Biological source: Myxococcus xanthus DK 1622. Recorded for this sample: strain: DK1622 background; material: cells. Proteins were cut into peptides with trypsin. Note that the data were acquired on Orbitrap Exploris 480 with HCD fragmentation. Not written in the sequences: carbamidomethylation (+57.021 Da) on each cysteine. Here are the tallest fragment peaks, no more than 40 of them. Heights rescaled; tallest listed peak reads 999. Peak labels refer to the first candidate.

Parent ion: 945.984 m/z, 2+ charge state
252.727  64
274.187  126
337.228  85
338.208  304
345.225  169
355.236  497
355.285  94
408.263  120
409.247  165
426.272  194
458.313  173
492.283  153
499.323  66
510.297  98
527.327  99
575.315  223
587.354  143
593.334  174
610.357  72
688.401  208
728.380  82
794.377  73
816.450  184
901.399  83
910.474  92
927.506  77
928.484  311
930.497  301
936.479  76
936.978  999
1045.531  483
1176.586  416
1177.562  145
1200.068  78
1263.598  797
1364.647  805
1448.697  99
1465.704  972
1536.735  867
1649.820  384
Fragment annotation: 274.19 y2 +VR, 345.23 y3 +A, 458.31 y4 +L, 587.35 y5 +E, 688.40 y6 +T, 816.45 y7 +Q, 930.50 y8 +N, 1045.53 y9 +D, 1176.59 y10 +M, 1263.60 y11 +S, 1364.65 y12 +T, 1465.70 y13 +T, 1536.74 y14 +A, 1649.82 y15 +L, 355.24 b3 +QLL, 426.27 b4 +A, 527.33 b5 +T, 1448.70 y13-NH3, 337.23 b3-H2O, 338.21 b3-NH3, 408.26 b4-H2O, 409.25 b4-NH3, 510.30 b5-NH3, 610.36 b6-H2O, 499.32 a5, 936.98 prec-H2O++
Plausible peptides:
#1 QLLATTSMDNQTELAVR, probability 0.99
Chemical formula: C78H135N23O29S; Calculated monoisotopic mass: 1889.9517 Da; Backbone bonds with an ion: 14 of 16; Measured neutral mass: 1889.953 Da; Order not fixed by the main ion series: Q1-L2, V16-R17